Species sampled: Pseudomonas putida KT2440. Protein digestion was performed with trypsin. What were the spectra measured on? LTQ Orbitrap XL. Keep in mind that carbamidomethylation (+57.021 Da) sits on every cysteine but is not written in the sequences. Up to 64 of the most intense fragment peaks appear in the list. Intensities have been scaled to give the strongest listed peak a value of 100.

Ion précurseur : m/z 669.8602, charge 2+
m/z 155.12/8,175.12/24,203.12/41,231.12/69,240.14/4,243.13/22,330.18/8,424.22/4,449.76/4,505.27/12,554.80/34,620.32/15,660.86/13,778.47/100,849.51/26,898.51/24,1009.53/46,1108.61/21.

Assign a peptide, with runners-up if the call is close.
VMVCAPGLAHKR (confidence 0.99)

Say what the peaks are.
y1 at 175.12, a2 at 203.12, b2 at 231.12, b3 at 330.18, y9²⁺ at 505.27, y10²⁺ at 554.80, y11²⁺ at 620.32, p-H2O²⁺ at 660.86, y7 at 778.47, y8 at 849.51, y9 at 1009.53, y10 at 1108.61

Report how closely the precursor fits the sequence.
With a calculated m/z of 669.8603, the error comes to -0.1 ppm.

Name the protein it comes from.
Arginine deiminase (arcA, Q88P52), residues 20 to 31.